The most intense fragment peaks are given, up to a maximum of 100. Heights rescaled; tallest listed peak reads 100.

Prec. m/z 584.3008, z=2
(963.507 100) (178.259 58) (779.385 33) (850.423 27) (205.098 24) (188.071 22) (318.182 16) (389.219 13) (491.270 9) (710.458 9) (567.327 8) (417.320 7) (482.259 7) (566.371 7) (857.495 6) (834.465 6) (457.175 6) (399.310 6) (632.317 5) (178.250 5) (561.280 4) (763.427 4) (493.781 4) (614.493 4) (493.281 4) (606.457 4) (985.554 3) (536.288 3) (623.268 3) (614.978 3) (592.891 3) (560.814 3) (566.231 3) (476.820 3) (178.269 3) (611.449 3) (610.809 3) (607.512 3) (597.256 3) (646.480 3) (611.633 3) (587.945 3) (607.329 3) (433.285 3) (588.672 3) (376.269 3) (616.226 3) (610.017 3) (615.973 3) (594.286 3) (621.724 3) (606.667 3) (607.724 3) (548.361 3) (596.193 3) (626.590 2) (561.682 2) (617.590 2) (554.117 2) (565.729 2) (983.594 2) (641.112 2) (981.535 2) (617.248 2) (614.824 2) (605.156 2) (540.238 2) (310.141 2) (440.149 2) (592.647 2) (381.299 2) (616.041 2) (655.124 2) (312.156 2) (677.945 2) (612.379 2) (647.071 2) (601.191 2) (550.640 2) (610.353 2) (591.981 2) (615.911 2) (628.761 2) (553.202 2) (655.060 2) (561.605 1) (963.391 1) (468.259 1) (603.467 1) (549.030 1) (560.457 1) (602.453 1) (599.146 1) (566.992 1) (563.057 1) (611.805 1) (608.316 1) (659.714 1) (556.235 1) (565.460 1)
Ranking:
  DAFARAFALW - very strong, 99%
Calculated mass: 1166.5873 Da
Precursor error: -0.2 ppm
Cleavages seen: 8 of 9
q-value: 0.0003
Organism: Homo sapiens
Order taken from the database: D1-A2
Identified fragments: 205.098 is y_1, 318.182 is y_2, 389.219 is y_3, 482.259 is b_9++, 491.270 is y_8++, 536.288 is y_4, 561.280 is b_5, 607.329 is y_5, 632.317 is b_6, 763.427 is y_6, 779.385 is b_7, 834.465 is y_7, 850.423 is b_8, 963.507 is b_9, 981.535 is y_8

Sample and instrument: This one is from Homo sapiens. The sample: material: brain tumor tissue; clinical group: medulloblastoma; extract: HLA class I immunoprecipitation (W6/32). Prep note: protease digestion skipped. The spectra come from Orbitrap Fusion Lumos, and fragmentation was by CID.